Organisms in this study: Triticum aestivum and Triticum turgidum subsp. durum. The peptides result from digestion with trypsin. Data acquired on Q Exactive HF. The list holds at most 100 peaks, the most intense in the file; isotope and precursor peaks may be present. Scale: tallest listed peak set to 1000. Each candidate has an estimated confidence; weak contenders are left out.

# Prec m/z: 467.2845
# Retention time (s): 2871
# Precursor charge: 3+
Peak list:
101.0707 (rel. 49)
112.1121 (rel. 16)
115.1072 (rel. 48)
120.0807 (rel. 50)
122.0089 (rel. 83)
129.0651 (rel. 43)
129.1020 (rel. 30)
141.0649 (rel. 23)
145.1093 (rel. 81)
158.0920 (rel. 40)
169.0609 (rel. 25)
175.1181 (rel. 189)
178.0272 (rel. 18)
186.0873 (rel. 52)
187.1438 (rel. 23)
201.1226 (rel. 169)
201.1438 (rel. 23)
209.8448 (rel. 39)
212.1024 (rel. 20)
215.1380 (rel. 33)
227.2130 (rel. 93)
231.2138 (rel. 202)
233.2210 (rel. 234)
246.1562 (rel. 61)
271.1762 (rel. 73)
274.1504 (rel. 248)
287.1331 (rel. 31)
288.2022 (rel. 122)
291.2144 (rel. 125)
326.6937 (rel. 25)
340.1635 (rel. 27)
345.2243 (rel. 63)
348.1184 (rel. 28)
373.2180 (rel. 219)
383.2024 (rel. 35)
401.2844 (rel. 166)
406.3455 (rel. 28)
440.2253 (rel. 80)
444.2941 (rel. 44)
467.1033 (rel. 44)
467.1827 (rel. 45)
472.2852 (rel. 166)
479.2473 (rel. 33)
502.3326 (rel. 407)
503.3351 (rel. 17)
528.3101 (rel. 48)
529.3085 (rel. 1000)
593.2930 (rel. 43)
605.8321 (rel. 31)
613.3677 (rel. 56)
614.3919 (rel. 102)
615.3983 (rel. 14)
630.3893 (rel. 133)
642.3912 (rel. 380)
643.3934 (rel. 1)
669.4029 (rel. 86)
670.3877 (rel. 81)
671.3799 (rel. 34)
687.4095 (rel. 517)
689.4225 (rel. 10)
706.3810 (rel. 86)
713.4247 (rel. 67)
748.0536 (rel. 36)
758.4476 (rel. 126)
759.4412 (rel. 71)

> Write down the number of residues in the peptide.
12 residues long.

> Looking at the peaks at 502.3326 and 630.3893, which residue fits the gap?
The spacing of 128.0567 matches glutamine (Q), whose residue mass is 128.0586.

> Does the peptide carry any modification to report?
Yes - an iTRAQ 4-plex tag on the N-terminus.

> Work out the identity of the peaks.
175.1181  y1
288.2022  y2
401.2844  y3
201.1438  y3^2
502.3326  y4
630.3893  y5
687.4095  y6
758.4476  y7
274.1504  b1
373.2180  b2
472.2852  b3
529.3085  b4
642.3912  b5
713.4247  b6
158.0920  y1-17
271.1762  y2-17
613.3677  y5-17
669.4029  y6-18
670.3877  y6-17
246.1562  a1
345.2243  a2
444.2941  a3
614.3919  a5
129.0651  internal AG
186.0873  internal GQ
187.1438  internal TL-28
215.1380  internal TL
287.1331  internal GQT
101.0707  immonium Q
145.1093  whole tag
115.1072  reporter ion
503.3351  y4 iso1
615.3983  a5 iso1
643.3934  b5 iso1

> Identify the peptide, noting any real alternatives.
(+144.10)-EVVGLAGQTLLR
Confidence: high, 99%
Alternative assignments: none close